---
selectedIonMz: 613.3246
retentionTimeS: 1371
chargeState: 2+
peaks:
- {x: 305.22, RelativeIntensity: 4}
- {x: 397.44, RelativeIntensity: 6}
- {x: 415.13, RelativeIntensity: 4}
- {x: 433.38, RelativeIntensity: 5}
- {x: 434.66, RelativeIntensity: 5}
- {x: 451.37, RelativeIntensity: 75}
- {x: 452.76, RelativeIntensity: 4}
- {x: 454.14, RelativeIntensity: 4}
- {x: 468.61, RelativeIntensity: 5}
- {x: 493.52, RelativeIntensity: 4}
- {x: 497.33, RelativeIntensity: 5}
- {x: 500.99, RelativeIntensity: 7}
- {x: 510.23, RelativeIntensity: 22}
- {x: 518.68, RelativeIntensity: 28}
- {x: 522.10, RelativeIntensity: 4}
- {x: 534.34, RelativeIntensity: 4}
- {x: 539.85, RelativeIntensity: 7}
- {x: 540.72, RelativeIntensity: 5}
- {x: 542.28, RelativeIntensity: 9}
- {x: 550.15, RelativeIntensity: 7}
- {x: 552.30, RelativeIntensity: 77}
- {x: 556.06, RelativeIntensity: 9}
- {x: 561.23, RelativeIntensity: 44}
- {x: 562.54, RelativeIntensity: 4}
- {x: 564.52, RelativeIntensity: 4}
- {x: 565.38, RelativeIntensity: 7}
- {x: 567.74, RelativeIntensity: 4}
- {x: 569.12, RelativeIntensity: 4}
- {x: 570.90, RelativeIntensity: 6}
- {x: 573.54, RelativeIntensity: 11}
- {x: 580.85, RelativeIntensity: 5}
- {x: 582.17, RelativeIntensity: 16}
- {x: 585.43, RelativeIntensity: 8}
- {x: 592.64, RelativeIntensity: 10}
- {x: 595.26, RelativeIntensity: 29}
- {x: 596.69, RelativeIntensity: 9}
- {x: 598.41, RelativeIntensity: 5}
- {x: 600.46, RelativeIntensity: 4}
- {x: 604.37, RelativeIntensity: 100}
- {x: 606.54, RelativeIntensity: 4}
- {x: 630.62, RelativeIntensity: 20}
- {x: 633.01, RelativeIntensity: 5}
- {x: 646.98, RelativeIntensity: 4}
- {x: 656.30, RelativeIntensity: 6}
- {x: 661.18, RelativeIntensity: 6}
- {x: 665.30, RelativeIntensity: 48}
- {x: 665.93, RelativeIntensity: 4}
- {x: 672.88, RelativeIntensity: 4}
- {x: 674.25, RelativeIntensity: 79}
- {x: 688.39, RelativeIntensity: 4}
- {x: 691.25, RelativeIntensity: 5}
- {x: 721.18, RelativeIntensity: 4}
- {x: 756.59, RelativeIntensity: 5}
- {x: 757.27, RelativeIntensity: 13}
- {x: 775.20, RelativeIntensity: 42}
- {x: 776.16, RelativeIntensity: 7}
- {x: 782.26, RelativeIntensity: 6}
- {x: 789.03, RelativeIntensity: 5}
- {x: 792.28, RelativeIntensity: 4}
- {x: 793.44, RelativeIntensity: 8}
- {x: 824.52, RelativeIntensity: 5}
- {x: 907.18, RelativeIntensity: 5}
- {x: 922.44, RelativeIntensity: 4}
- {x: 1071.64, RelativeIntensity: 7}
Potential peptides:
#1 (+42.01)-M(+15.99)ENQLTK(+304.21) | near certain
Modifications: acetylation on the N-terminus, oxidation on M1 and a TMTpro tag on K7
Molecular formula: C45[13C]7H89N11[15N]2O18S
Precursor mass error: +0.1 ppm
Explained intensity: 61%
Backbone bonds with an ion: 5 of 6
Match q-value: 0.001
Protein: Peroxisomal carnitine O-octanoyltransferase (Crot, Q9DC50)
Order not shown by the fragments: E2-N3
Explained peaks: precursor-H2O++ 604.37 | b5+ 674.25 | y2+ 552.30 | y1+ 451.37 | y3+ 665.30 | b4+ 561.23 | b6+ 775.20 | y6++ 518.68 | b6-H2O+ 757.27 | y4+ 793.44 | b6+ isotope 776.16 | b5-H2O+ 656.30 | b3-H2O+ 415.13 | y2-H2O+ 534.34

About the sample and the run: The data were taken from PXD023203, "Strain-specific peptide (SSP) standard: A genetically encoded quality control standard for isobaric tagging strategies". Sample organism: Mus musculus. Cleavage enzyme: trypsin. Spectra from Orbitrap Eclipse, fragmentation method CID. The fragment scans are low resolution (about ±0.5 m/z).